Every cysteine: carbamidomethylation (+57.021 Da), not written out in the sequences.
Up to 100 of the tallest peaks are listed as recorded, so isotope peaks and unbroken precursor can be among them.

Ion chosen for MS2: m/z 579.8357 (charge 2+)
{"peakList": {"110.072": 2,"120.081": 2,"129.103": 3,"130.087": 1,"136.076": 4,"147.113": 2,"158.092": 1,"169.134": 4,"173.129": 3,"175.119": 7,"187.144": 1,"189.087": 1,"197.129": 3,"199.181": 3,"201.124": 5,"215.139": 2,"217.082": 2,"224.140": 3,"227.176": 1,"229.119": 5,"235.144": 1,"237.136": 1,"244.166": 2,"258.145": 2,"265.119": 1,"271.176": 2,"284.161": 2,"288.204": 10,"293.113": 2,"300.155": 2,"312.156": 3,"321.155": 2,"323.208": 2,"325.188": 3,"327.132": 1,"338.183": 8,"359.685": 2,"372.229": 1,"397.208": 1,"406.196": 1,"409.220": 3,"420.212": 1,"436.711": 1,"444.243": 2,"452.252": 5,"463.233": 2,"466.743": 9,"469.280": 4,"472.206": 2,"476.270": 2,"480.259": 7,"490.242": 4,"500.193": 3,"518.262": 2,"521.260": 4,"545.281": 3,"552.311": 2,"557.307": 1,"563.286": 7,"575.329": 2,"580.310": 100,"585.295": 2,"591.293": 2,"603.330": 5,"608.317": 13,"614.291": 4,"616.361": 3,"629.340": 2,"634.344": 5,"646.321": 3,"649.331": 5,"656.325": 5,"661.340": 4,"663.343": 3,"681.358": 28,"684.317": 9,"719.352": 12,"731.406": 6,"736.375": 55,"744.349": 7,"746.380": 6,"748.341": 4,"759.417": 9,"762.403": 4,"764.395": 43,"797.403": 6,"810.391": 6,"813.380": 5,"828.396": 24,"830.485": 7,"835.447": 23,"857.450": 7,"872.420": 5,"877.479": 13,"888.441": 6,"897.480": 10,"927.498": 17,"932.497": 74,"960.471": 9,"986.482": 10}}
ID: LLPVQQAAYR, 99%
PTMs: none
Molecular formula: C53H87N15O14
Calculated monoisotopic mass: 1157.6557 Da
Precursor error: +1.0 ppm
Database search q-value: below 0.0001
Source protein: DEAD/DEAH box helicase domain-containing protein (BN1205_093710, B6KA36)
Species: Toxoplasma gondii
Fragment ions: y8 (932.497) | y6 (736.375) | y7 (835.447) | y5 (608.317) | y6-NH3 (719.352) | y2 (338.183) | y4 (480.259) | y1 (175.119) | imm Y (136.076) | a2 (199.181) | internal-PVQ (325.188) | y3 (409.220) | y5-NH3 (591.293) | y2-NH3 (321.155) | y4-NH3 (463.233) | y1-NH3 (158.092) | b2 (227.176)

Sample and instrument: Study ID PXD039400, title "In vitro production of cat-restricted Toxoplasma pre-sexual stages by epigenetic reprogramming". Species in the dataset: Homo sapiens and Toxoplasma gondii RH. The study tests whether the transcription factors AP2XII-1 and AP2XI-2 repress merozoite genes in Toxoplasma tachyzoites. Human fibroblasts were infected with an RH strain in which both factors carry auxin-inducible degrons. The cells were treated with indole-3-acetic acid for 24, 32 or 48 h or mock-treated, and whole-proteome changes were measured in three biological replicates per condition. Recorded for this sample: strain: RH AP2XII-1 mAID / AP2XI-2 mAID; material: infected human foreskin fibroblast cells; genotype: AP2XII-1 and AP2XI-2 conditional double knockdown (auxin-inducible degron); treatment: indole-3-acetic acid (AP2 depletion); time: 48 h; medium: DMEM with 10% fetal bovine serum. Peptides were produced with trypsin as the protease. MS used: Q Exactive HF.